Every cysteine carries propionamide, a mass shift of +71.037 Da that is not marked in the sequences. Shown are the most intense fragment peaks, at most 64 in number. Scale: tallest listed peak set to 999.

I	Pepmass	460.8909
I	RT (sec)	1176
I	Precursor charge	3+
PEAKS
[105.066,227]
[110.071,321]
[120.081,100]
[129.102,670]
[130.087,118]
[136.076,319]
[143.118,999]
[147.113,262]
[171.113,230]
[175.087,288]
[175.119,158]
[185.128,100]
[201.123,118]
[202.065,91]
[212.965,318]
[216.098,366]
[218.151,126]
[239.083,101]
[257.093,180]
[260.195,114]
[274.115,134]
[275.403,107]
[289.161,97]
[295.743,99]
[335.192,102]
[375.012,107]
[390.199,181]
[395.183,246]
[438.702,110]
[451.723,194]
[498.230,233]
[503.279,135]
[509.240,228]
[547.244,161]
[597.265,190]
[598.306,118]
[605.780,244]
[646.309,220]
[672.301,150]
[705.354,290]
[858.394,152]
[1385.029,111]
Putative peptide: GLTNHSVYCSTK
How sure: 99%
PTMs: only the fixed ones
Formula: C58H93N17O20S
Calculated monoisotopic mass: 1379.6503 Da
Matched intensity: 52%
Cleavages seen: 7 of 11
From protein: L-xylulose reductase (DCXR, Q1JP75)
Protein's organism: Bos taurus
Residues whose order the peaks leave open: G1-L2, T3-N4, S6-V7, S10-T11
Explained peaks: 147.113 (y1) | 335.192 (y3) | 509.240 (y4) | 672.301 (y5) | 858.394 (y7) | 498.230 (y8++) | 605.780 (y10++) | 171.113 (b2) | 129.102 (y1-H2O) | 130.087 (y1-NH3) | 597.265 (y10-NH3++) | 143.118 (a2) | 216.098 (int TN) | 110.071 (imm. H) | 136.076 (imm. Y)

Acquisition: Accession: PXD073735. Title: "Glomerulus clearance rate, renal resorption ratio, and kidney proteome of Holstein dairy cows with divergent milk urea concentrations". Sample from Bos taurus. Sample conditions: strain: German Holstein; material: kidney cortex and medulla; medium: total mixed ration, 15% crude protein. The enzyme used for digestion was trypsin. These spectra were measured on Q Exactive HF.